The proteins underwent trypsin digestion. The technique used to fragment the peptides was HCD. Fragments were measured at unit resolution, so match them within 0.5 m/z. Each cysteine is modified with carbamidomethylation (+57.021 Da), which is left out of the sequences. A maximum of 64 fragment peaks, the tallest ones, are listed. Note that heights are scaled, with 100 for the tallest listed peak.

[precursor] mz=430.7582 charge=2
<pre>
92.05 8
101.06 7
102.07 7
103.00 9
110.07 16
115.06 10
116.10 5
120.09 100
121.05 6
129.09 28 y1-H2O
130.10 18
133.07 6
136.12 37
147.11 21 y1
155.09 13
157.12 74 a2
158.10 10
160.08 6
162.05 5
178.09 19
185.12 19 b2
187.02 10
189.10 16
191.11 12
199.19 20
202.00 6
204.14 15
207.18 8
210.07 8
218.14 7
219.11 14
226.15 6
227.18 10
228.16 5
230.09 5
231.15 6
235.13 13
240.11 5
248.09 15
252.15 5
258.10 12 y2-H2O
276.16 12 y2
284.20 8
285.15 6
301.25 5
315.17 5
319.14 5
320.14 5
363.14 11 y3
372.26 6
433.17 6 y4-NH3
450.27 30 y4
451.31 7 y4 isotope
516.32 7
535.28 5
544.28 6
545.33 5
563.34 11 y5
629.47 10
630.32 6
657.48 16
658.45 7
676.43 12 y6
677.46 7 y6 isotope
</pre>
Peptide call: AILLSSEK (99%)
Mods: none | Calculated monoisotopic mass: 859.5015 Da | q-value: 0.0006 | Residues the ladder does not order: A1-I2